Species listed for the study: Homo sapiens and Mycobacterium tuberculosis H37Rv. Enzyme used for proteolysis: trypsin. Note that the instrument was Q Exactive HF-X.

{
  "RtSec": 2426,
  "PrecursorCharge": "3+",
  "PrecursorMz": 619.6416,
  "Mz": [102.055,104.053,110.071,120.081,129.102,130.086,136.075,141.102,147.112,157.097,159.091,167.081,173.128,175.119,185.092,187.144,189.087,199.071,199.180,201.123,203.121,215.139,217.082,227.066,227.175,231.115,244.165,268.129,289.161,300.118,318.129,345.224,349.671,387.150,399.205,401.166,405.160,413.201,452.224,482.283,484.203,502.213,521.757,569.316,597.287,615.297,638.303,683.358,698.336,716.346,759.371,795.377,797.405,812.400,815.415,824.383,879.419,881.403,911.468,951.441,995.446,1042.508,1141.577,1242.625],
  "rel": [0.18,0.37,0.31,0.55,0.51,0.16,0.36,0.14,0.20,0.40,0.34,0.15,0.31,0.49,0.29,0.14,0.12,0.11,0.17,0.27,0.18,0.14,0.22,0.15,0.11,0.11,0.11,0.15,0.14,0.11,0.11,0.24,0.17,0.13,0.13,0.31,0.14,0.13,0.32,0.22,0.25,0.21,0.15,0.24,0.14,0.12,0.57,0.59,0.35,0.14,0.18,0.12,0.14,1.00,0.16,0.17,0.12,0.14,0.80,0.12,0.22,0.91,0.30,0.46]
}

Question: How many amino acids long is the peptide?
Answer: 17 residues in total.

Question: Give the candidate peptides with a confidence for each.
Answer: PSTDTITVMVENSHGLR, probability 99%

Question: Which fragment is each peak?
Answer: Imm-E 102.055; Imm-M 104.053; Imm-H 110.071; a2 157.097; b2-18 167.081; int TV-28 173.128; y1 175.119; b2 185.092; int TI-28 187.144; int ST 189.087; int TD-18 199.071; int TV 201.123; int VM-28 203.121; int TI 215.139; int TD 217.082; int VM 231.115; b3-18 268.129; int TDT-18 300.118; int TDT 318.129; y3 345.224; b4 401.166; int STDT 405.160; y4 482.283; b5-18 484.203; b5 502.213; y9^2+ 521.757; y5 569.316; b6-18 597.287; b6 615.297; y6 683.358; b7-18 698.336; b7 716.346; y7-17 795.377; b8-18 797.405; y7 812.400; b8 815.415; y8 911.468; y9 1042.508; y10 1141.577; y11 1242.625

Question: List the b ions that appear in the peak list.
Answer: b2, b4, b5, b6, b7 and b8.

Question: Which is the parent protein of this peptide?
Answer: Complement C4-A (C4A, P0C0L4, Homo sapiens), residues 169 to 185; the same sequence is also encoded elsewhere (other genes: 1).

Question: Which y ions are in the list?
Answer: y1, y3, y4, y5, y6, y7, y8, y9, y10 and y11.

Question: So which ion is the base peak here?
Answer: Assignment for m/z 812.400: y7, i.e. the last 7 residues (ENSHGLR), charge 1+.